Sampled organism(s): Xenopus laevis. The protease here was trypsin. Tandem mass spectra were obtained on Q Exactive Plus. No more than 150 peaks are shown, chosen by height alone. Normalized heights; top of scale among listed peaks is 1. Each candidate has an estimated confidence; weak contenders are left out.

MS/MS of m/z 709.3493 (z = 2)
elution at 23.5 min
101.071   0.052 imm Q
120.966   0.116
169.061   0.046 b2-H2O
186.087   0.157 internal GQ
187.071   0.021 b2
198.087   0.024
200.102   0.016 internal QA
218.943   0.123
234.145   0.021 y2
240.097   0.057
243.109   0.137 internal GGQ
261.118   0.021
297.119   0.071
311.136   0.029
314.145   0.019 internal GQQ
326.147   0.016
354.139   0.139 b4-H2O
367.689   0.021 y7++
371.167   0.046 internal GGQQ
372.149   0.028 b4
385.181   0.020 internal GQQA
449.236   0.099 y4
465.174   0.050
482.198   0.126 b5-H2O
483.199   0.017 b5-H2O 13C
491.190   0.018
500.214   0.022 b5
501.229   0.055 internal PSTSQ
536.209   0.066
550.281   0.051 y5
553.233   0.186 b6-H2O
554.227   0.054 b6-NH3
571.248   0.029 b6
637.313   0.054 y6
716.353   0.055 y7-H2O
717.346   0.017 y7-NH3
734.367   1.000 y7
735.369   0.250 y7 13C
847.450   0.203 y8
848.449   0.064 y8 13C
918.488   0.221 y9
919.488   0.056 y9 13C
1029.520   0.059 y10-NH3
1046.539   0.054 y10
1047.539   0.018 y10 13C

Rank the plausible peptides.
EGGQQALPSTSQSK (confidence 99%)